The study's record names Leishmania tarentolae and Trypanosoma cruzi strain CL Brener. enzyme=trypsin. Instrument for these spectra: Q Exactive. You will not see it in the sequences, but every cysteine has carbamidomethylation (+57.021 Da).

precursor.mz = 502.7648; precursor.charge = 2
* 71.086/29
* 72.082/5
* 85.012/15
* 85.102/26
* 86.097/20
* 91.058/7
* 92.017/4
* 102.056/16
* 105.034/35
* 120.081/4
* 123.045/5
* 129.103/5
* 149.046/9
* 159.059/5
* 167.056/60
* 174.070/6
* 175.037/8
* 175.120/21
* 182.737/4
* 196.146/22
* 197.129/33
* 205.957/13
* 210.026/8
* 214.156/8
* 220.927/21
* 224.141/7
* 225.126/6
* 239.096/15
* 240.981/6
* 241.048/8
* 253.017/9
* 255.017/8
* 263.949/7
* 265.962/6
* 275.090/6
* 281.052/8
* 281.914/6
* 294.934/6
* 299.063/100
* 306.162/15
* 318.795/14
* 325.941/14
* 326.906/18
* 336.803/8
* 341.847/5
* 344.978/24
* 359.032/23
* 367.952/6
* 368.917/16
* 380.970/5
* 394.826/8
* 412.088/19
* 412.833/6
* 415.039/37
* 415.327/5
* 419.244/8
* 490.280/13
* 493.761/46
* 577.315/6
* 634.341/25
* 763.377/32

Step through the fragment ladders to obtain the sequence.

The precursor ion at m/z 502.7648 carries charge 2+, so its neutral mass is 1003.515 Da.

Reading the y ions from the C-terminus, with water plus a proton (19.018) as the start:
y1 175.120: +156.102 = R
y2 306.162: +131.042 = M
y3 419.244: +113.082 = L/I
y4 490.280: +71.036 = A
y5 577.315: +87.035 = S
y6 634.341: +57.026 = G
y7 763.377: +129.036 = E
What is left from the last y ion to MH+: 241.15 = a gap that fits L/I + Q (order open)

Partial sequence: [241.15 Da]EGSALMR. Mass does not tell L from I, so L stands for either.

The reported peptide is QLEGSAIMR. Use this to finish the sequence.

Gap 241.15 -> QL (241.143)
The whole peptide comes to 1003.512 Da, against 1003.515 measured.

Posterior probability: 99%
What each peak is: imm L/I (86.097), imm E (102.056), y1 (175.120), a2 (214.156), b2-H2O (224.141), b2-NH3 (225.126), y2 (306.162), y3 (419.244), y4 (490.280), precursor-H2O²⁺ (493.761), y5 (577.315), y6 (634.341), y7 (763.377)